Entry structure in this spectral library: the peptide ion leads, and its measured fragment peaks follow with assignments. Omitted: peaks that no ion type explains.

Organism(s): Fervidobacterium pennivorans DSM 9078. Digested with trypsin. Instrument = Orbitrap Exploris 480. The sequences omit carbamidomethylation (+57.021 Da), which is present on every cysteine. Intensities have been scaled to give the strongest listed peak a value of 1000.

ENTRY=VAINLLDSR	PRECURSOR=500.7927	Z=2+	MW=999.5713
# Product m/z	INTENSITY	label
143.118	490	a2
157.133	153	int. AI-CO
171.113	535	b2
175.119	131	y1
185.129	61	int. AI
200.139	96	int. IN-CO
228.134	281	int. IN
237.123	87	y4-NH3 2+
245.126	45	y2-NH3
262.151	827	y2
284.196	55	b3
299.171	77	int. AIN
341.218	79	int. INL
377.177	205	y3
398.238	58	b4
490.261	323	y4
603.345	337	y5
700.361	152	y6-NH3
717.388	1000	y6
813.448	52	y7-NH3
830.471	582	y7
901.508	366	y8
//
Certainty: 0.99

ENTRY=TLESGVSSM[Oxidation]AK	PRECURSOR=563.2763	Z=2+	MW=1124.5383
# Product m/z	INTENSITY	label
129.102	172	y1-H2O
147.113	51	y1
187.144	1000	a2
201.123	33	y2-NH3
215.139	310	b2
243.133	44	int. LE
452.217	51	y4
475.252	53	y5-CH4SO
539.249	132	y5
631.341	61	y7-CH4SO
695.339	86	y7
718.372	155	y8-CH4SO
782.371	171	y8
847.415	218	y9-CH4SO
893.402	62	y9-H2O
911.413	229	y9
//
Certainty: 0.99

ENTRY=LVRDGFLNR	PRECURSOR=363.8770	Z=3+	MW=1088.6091
# Product m/z	INTENSITY	label
120.081	805	imm(F)
158.093	71	y1-NH3
175.119	299	y1
185.165	219	a2
213.160	47	b2
272.135	130	y2-NH3
289.162	264	y2
402.245	365	y3
430.726	62	y7-NH3 2+
439.234	284	y7 2+
480.260	68	y8-NH3 2+
488.769	1000	y8 2+
541.304	178	b5
606.334	90	y5
660.383	158	a6
688.375	174	b6
721.362	73	y6
//
Certainty: 0.99